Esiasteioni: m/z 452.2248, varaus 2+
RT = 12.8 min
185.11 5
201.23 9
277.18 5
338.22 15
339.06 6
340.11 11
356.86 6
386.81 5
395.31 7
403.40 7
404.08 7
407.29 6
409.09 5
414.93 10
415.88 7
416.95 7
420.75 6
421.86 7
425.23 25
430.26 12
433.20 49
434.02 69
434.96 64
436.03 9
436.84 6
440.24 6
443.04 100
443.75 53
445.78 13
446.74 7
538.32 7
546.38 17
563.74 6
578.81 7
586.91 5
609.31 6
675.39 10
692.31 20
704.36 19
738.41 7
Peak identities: 277.18 (y2), 433.20 (y3), 546.38 (y4), 675.39 (y5), 338.22 (y5^2), 340.11 (b3-H2O), 609.31 (b5-H2O), 738.41 (b6-H2O), 201.23 (a2), 443.04 (prec-H2O^2)
Top hit: EVEIREE, 95%
Mods: none
Elemental formula: C37H62N10O16
Monoisotopic mass: 902.4345 Da
Intensity explained: 35%
Bond coverage: 4 of 6
Source protein: Mannosyl-oligosaccharide 1,2-alpha-mannosidase IA (MAN1A1, P33908)
Residues: 647-653

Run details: Recorded for this sample: organism: Homo sapiens; material: carotid artery tissue extracellular vesicles. Digestion protease: trypsin. Acquisition: CID on Orbitrap Fusion Lumos. The fragment scans are low resolution (about ±0.5 m/z).